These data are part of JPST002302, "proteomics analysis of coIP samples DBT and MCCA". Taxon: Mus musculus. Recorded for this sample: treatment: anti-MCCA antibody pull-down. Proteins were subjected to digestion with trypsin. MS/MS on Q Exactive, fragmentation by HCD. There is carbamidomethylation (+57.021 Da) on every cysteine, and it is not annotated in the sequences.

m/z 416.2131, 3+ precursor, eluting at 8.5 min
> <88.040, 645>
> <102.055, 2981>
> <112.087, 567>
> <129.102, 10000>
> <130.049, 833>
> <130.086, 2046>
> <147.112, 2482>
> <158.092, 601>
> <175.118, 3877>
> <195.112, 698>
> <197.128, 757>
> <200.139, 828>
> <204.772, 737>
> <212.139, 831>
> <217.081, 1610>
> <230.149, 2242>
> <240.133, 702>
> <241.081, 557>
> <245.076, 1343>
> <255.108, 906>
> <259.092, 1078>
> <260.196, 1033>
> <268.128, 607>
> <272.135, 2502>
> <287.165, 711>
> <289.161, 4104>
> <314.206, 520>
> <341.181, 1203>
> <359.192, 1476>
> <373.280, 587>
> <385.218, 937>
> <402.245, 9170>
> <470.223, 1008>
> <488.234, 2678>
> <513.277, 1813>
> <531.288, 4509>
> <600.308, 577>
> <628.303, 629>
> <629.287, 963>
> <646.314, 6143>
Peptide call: VGETTIDLENR
Estimated probability: 75%
Other contenders: VGETTIDELNR, probability 20%
Ion assignments for the leading candidate: 129.102 -> a2, 646.314 -> y5, 531.288 -> y4, 289.161 -> y2, 175.118 -> y1, 102.055 -> immonium E, 488.234 -> b5, 272.135 -> y2-NH3, 513.277 -> y4-H2O, 470.223 -> b5-H2O, 629.287 -> y5-NH3, 88.040 -> immonium D, 628.303 -> y5-H2O, 268.128 -> b3-H2O, 158.092 -> y1-NH3, 112.087 -> immonium R-NH3